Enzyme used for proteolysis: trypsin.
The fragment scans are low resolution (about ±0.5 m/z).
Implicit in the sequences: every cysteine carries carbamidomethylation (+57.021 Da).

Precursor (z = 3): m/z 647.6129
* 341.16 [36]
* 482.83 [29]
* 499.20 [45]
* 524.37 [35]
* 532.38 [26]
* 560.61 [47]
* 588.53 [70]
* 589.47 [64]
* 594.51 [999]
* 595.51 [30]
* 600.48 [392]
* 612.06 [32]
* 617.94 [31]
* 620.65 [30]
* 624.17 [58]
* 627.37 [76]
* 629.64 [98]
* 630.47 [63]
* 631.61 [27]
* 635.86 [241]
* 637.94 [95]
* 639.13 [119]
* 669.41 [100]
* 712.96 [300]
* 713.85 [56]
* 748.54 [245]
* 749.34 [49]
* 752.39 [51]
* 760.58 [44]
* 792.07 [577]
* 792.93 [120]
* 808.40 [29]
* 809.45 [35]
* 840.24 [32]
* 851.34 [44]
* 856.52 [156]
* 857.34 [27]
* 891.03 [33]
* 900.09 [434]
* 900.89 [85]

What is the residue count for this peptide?
Residue count: 18.

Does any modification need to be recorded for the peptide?
Nope.

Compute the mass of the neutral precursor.
1939.817 Da, the result of (m/z minus 1.00728) times 3.

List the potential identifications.
* AASESASCGGVSEYHCLR (confident, 99%)

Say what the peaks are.
y11++	669.41
y12++ +S	712.96
y14++ +SA	792.07
y15++ +E	856.52
y16++ +S	900.09
y16+++	600.48
b4-H2O	341.16
y13++ or y5	748.54

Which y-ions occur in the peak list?
y11, y12, y14, y15 and y16.

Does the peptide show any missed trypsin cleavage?
There are none.